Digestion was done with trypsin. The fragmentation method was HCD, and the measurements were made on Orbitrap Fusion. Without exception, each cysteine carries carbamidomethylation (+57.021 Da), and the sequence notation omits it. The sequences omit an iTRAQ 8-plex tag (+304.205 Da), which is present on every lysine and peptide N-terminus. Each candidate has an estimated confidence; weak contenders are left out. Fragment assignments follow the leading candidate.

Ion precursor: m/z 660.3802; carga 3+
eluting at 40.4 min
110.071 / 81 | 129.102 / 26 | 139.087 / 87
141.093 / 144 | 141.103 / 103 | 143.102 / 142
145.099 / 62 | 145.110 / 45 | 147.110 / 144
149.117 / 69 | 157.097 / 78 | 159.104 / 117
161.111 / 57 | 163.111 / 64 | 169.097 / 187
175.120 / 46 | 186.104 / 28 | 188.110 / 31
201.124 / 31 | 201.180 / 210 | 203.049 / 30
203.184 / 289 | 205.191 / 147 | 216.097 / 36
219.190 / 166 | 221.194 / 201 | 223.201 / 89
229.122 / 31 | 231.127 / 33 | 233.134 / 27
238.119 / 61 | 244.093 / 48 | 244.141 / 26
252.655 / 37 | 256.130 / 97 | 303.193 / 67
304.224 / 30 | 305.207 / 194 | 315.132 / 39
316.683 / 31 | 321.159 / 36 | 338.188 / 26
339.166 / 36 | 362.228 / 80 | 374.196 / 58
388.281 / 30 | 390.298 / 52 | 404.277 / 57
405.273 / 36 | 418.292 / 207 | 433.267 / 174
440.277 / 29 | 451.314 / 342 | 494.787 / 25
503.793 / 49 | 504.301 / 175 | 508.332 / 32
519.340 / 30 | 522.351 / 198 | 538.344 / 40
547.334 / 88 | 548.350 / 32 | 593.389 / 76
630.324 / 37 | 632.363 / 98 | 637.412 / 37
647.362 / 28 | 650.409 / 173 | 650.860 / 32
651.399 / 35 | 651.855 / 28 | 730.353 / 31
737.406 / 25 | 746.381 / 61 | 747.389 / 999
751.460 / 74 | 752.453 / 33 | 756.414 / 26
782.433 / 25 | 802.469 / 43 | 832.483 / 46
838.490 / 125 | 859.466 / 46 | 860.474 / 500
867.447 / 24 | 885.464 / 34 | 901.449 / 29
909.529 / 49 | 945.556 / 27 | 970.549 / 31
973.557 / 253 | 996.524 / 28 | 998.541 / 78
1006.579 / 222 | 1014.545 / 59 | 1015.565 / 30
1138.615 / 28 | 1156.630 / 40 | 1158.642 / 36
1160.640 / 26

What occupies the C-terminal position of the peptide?
The residue is lysine (K).

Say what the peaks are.
141.103 = internal PA-CO, 169.097 = internal PA, 216.097 = internal QN[Deamidated]-CO, 238.119 = internal PAS-H2O, 244.093 = internal QN[Deamidated], 256.130 = internal PAS, 362.228 = b1, 405.273 = a2, 433.267 = b2, 451.314 = y1, 494.787 = y8-H2O++, 503.793 = y8++, 504.301 = b3, 522.351 = y2, 593.389 = y3, 632.363 = b4, 650.409 = y4, 730.353 = b5-NH3, 747.389 = b5, 751.460 = y5, 832.483 = a6, 838.490 = y6, 860.474 = b6, 909.529 = y7, 945.556 = a7, 973.557 = b7, 1006.579 = y8

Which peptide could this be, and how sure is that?
GAAQN[Deamidated]IIPASTGAAK
Reliability: confident

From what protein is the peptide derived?
Glyceraldehyde-3-phosphate dehydrogenase (GAPDH, P00355), residues 199 to 213 (other genes whose proteins hold it: 2).

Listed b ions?
b1, b2, b3, b4, b5, b6 and b7.

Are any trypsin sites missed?
No site was missed.

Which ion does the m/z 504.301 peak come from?
The m/z 504.301 peak is b3, meaning the first 3 residues (GAA), charge 1+.